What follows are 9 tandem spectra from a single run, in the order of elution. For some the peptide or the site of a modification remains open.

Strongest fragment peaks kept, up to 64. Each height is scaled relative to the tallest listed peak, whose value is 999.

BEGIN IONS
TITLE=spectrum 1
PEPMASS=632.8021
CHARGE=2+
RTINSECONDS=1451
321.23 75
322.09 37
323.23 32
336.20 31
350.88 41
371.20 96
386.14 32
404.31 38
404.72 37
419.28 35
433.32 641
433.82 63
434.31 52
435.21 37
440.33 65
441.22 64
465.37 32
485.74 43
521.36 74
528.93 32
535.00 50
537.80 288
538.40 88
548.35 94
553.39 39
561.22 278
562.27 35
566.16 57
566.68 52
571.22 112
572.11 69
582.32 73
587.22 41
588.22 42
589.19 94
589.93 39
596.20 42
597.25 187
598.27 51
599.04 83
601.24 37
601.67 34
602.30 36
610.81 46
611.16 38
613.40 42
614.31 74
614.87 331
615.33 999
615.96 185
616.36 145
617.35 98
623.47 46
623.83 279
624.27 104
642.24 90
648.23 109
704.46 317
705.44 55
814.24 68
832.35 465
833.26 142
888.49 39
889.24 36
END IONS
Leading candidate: [+304.2071]-QPSSPSGEGD, probability 55%; or another sequence or form, probability 45%
Peaks accounted for:
433.32: b1+
561.22: y6+
562.27: y6+ isotope
617.35: b3+
623.83: precursor-H2O++
648.23: y7+
704.46: b4+
705.44: b4+ isotope
832.35: y9+
833.26: y9+ isotope
888.49: b6+

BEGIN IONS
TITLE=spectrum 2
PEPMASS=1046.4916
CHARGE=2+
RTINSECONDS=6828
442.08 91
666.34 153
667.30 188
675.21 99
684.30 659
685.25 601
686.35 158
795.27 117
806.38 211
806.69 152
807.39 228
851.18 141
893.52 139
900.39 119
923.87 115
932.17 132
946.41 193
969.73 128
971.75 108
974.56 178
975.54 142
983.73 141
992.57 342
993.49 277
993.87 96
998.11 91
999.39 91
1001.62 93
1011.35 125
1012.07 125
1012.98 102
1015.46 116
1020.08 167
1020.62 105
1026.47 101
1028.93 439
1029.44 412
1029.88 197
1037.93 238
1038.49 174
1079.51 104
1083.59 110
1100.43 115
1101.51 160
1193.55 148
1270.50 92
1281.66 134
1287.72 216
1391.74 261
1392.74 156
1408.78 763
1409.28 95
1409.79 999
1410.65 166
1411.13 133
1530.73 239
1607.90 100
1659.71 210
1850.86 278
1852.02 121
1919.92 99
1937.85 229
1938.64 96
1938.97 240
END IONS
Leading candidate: [+304.2071]-EESGVSVSNSQPTNESH, probability 85%; or another sequence or form, probability 15%
PTMs: a TMTpro tag on the N-terminus; Matched intensity: 28%; Cleavage: one end was not made by the enzyme; Order not shown by the fragments: E1-V5, S10-Q11, P12-H17
Peaks accounted for:
666.34: y6-H2O+
667.30: y6-NH3+
684.30: y6+
795.27: y7-NH3+
806.38: b5+
893.52: b6+
974.56: b7-H2O+
992.57: b7+
1079.51: b8+
1100.43: y10+
1193.55: b9+
1391.74: b11-NH3+
1392.74: b11-NH3+ isotope
1408.78: b11+
1919.92: b16-NH3+

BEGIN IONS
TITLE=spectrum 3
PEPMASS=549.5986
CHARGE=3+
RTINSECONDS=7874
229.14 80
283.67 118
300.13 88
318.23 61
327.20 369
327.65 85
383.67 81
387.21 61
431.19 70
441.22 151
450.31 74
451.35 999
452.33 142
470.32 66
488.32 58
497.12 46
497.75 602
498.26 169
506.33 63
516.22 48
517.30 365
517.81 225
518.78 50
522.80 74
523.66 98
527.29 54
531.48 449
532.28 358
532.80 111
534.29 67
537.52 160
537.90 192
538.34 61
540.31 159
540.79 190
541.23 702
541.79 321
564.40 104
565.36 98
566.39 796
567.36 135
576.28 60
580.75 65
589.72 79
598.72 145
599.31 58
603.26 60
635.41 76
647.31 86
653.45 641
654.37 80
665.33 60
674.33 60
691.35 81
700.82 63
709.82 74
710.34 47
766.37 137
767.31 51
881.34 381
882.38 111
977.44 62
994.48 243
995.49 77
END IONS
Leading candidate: NNASTDYDLSDK[+304.2071], probability 99%
PTMs: a TMTpro tag on K12; Matched intensity: 62%; Order not shown by the fragments: none
Peaks accounted for:
229.14: b2+
283.67: y2++
300.13: b3+
327.20: y3++
383.67: b7++
387.21: b4+
441.22: b8++ or y5++
451.35: y1+
452.33: y1+ isotope
470.32: b5-H2O+
488.32: b5+
497.75: b9++
522.80: y6++
541.23: b10++
566.39: y2+
567.36: y2+ isotope
589.72: b11-H2O++
598.72: b11++
603.26: b6+
635.41: y3-H2O+
653.45: y3+
654.37: y3+ isotope
674.33: y9++
709.82: y10++
766.37: b7+
767.31: b7+ isotope
881.34: b8+
882.38: b8+ isotope
977.44: b9-NH3+
994.48: b9+
995.49: b9+ isotope

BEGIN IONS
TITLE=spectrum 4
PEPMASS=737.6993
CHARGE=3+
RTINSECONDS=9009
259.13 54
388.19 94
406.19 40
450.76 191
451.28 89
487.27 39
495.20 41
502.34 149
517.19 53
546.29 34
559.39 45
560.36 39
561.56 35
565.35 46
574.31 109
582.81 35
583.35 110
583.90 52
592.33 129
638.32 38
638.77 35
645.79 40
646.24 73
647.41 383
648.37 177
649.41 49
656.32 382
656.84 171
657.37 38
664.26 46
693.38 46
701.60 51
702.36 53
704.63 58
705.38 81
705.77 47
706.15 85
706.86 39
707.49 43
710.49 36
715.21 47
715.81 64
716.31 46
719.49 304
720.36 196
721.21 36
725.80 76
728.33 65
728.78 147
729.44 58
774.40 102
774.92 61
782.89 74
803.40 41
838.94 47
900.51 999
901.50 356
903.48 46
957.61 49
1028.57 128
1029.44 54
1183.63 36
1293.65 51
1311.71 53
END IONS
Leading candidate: EFEEESK[+304.2071]QPGVSEQQR, probability 99%
PTMs: a TMTpro tag on K7; Matched intensity: 56%; Order not shown by the fragments: E1-E3, S6-K7, G10-V11, S12-R16
Peaks accounted for:
259.13: b2-H2O+
388.19: b3-H2O+
406.19: b3+
450.76: y8++
583.35: b7-H2O++
592.33: b7++
646.24: b5-H2O+
647.41: y5+
648.37: y5+ isotope
656.32: b8++
664.26: b5+
728.33: y6-H2O+
782.89: b11++
803.40: y7+
838.94: y12++
900.51: y8+
901.50: y8+ isotope
903.48: y13++
1028.57: y9+
1029.44: y9+ isotope
1183.63: b7+
1293.65: b8-H2O+
1311.71: b8+

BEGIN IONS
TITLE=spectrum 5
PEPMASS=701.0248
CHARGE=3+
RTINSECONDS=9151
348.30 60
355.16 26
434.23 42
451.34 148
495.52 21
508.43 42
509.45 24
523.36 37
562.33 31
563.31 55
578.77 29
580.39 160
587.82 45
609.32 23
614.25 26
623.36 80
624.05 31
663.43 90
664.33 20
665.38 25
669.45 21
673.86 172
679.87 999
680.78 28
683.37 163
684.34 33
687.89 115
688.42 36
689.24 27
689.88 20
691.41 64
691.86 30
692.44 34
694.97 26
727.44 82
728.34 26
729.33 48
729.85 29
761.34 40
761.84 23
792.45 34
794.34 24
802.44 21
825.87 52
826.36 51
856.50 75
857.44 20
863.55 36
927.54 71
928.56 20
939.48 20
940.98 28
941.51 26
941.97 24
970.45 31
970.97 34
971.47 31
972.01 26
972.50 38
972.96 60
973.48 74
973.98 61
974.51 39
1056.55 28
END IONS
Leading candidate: EEK[+304.2071]PAGEEAEM[+15.9949]EK[+304.2071], probability 99%
PTMs: a TMTpro tag on K3, oxidation on M11 and a TMTpro tag on K13; Matched intensity: 28%; Order not shown by the fragments: E1-K3, P4-E7
Peaks accounted for:
451.34: y1+
523.36: b7++
580.39: y2+
587.82: b8++
623.36: b9++
663.43: a3+
687.89: b10++
691.41: b3+
727.44: y3+
728.34: y3+ isotope
825.87: b12++
856.50: y4+
857.44: y4+ isotope
927.54: y5+
928.56: y5+ isotope
1056.55: y6+

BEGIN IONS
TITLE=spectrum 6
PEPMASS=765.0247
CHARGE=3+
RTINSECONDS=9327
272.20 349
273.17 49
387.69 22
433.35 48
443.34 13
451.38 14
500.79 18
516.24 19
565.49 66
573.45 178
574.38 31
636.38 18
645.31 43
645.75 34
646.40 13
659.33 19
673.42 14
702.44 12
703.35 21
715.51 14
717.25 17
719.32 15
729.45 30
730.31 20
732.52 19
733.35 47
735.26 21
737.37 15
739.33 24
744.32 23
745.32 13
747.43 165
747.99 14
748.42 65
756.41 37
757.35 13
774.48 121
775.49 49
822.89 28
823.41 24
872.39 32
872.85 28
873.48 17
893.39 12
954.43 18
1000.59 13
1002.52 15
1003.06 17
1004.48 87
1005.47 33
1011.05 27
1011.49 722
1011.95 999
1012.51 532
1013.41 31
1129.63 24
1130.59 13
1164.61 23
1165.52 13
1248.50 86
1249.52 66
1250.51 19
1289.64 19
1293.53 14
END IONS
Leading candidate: [+304.2071]-KPEDPEEC[+57.0215]PEEVYDPR, probability 60%; or K[+304.2071]PEDPEEC[+57.0215]PEEVYDPR, probability 35%
The peaks do not settle the modification site.
Peaks accounted for, assuming the first:
272.20: y2+
387.69: b4++
433.35: b1+
565.49: b7++
645.31: b8++
756.41: b4-H2O+
757.35: b4-H2O+ isotope
774.48: b4+
775.49: b4+ isotope
822.89: b11++
872.39: b12++
1004.48: y8+
1005.47: y8+ isotope
1011.95: b14++
1129.63: b7+
1130.59: b7+ isotope
1164.61: y9+
1165.52: y9+ isotope

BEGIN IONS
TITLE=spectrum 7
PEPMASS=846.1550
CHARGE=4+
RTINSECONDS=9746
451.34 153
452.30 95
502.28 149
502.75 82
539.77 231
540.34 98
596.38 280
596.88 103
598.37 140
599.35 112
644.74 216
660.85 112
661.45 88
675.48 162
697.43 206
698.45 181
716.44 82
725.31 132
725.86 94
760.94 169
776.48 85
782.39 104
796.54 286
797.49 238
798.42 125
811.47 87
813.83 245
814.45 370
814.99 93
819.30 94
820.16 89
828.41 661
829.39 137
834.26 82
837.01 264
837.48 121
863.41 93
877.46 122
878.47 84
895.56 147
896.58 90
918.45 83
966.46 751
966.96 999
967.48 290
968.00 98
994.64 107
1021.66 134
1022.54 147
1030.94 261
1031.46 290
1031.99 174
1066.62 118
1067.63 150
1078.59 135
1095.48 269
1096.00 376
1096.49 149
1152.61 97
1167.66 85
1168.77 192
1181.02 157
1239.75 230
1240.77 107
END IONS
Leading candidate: [+304.2071]-ELQTSSAGLEEPPLPEDHQEEDDN[+0.9840]LQR, probability 45%; or [+304.2071]-ELQTSSAGLEEPPLPEDHQEEDDNLQ[+0.9840]R, probability 25%; or [+304.2071]-ELQTSSAGLEEPPLPEDHQ[+0.9840]EEDDNLQR, probability 10%; or another sequence or form, probability 20%
The peaks do not settle the modification site.
Peaks accounted for, assuming the first:
675.48: b3+
776.48: b4+
863.41: b5+
918.45: y15++ or b15-H2O++
966.96: y16++
1021.66: b7+
1031.46: y17++
1078.59: b8+
1096.00: y18++
1152.61: y19++
1181.02: y20++

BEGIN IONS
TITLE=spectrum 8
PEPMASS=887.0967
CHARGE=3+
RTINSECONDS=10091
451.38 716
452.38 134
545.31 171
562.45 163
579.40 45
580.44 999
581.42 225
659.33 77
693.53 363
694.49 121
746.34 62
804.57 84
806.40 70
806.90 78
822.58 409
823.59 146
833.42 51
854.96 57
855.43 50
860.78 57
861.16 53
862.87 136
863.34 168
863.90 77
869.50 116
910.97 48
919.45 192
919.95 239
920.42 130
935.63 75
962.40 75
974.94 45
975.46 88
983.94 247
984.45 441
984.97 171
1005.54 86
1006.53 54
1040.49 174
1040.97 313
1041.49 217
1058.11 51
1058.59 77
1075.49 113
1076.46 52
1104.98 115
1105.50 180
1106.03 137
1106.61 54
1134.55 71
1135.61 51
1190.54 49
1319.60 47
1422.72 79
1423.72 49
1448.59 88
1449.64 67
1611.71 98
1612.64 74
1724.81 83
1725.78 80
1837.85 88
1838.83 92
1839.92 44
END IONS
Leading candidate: SNEDVNSSELDEEYLIELEK[+304.2071], probability 99%
PTMs: a TMTpro tag on K20; Matched intensity: 65%; Order not shown by the fragments: S1-V5
Peaks accounted for:
451.38: y1+
452.38: y1+ isotope
545.31: b5+
562.45: y2-H2O+
580.44: y2+
581.42: y2+ isotope
659.33: b6+
693.53: y3+
694.49: y3+ isotope
746.34: b7+
804.57: y4-H2O+
806.40: b14++
822.58: y4+
823.59: y4+ isotope
833.42: b8+
863.34: b15++
919.45: b16++
935.63: y5+
962.40: b9+
974.94: b17-H2O++
983.94: b17++
1040.49: b18++
1058.11: y15++
1075.49: b10+
1076.46: b10+ isotope
1104.98: b19++
1190.54: b11+
1319.60: b12+
1448.59: b13+
1449.64: b13+ isotope
1611.71: b14+
1612.64: b14+ isotope
1724.81: b15+
1725.78: b15+ isotope
1837.85: b16+
1838.83: b16+ isotope

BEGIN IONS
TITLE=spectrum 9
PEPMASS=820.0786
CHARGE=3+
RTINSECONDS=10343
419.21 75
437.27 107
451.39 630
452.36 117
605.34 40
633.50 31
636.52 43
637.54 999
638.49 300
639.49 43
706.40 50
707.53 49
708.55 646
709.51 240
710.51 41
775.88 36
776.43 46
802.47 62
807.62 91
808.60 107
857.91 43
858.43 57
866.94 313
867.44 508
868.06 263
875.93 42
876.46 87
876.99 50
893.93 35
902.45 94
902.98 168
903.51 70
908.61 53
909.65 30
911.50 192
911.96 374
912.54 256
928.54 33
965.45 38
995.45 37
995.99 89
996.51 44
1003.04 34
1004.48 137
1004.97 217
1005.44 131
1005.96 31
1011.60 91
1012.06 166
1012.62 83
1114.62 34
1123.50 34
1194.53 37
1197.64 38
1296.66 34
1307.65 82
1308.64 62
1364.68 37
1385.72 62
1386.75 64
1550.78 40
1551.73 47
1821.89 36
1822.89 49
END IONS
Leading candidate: YDSAPATDGSGTALGWTVAWK[+304.2071], probability 99%
PTMs: a TMTpro tag on K21; Matched intensity: 59%; Order not shown by the fragments: Y1-A4, P5-A6, D8-S10, G11-T12
Peaks accounted for:
419.21: b4-H2O+
437.27: b4+
451.39: y1+
452.36: y1+ isotope
605.34: b6+
637.54: y2+
638.49: y2+ isotope
706.40: b7+
708.55: y3+
709.51: y3+ isotope
775.88: b16++
807.62: y4+
866.94: b18-H2O++
875.93: b18++
876.99: y14++
902.45: b19-H2O++
908.61: y5+
909.65: y5+ isotope
911.50: b19++
965.45: b10+
1004.48: b11-H2O+ or b20++
1011.60: y17++
1123.50: b12+
1194.53: b13+
1307.65: b14+
1308.64: b14+ isotope
1364.68: b15+
1550.78: b16+
1551.73: b16+ isotope
1821.89: b19+
1822.89: b19+ isotope

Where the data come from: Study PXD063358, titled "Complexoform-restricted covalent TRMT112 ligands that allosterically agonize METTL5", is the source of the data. Sample: Homo sapiens. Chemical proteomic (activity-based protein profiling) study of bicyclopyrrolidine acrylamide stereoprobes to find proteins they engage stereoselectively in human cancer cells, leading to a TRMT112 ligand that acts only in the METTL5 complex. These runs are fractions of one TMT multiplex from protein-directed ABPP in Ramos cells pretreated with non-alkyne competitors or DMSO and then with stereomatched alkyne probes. Ramos cells treated with competitors (50 µM, 3 h) then alkyne probes (10 µM, 1 h); lysate click-conjugated to biotin-azide, streptavidin-enriched, on-bead trypsin digest, TMT labelled, fractionated; C18 nanoLC, Orbitrap MS3-based TMT quantification. Conditions of this sample: strain: Ramos; material: cells; extract: streptavidin enrichment of probe-labelled proteins (protein-directed ABPP); method: TMT multiplex, MS3, Orbitrap; multiplexed conditions: DMSO or competitors FWG-1A, FWG-1B, FWG-2A, FWG-2B (50 µM, 3 h) followed by alkyne probes FWG-3A, FWG-3B, FWG-4A, FWG-4B (10 µM, 1 h); fraction: 02. Proteins were proteolysed with trypsin. Fragmentation by CID. MS2 resolution: low (0.5 m/z tolerance).